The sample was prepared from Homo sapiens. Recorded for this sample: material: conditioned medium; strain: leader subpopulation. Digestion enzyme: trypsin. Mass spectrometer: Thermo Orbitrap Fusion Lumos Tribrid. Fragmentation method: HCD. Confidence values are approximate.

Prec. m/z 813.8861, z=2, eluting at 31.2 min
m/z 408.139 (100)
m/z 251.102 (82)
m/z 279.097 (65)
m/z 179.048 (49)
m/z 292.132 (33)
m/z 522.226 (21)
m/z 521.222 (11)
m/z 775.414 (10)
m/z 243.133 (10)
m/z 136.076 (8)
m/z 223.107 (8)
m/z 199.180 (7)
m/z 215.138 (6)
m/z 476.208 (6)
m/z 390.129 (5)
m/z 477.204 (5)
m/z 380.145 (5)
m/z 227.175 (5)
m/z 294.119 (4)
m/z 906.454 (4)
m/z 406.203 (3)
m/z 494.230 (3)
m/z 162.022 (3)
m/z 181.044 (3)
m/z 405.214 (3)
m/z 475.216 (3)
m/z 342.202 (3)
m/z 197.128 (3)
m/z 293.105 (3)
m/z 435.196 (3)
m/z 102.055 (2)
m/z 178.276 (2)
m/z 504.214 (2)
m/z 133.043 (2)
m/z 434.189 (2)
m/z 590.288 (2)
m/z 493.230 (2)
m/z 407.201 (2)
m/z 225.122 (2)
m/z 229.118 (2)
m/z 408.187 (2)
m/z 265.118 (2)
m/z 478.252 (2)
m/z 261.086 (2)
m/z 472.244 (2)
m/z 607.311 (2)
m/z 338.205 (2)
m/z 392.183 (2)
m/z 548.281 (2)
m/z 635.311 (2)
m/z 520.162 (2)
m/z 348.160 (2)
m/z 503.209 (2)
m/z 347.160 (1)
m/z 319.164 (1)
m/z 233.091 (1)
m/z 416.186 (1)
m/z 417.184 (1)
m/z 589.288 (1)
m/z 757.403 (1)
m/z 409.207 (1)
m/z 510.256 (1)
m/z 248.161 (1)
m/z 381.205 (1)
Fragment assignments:
248.161  y(2)
478.252  y(4)
775.414  y(7)
906.454  y(8)
251.102  b(2)
757.403  y(7)-18
233.091  b(2)-18
520.162  b(5)-17
223.107  a(2)
102.055  immonium E
136.076  immonium Y
Candidate sequences:
* SYGNDALMPSLTETK, probability 45%
Neutral mass: 1625.758 Da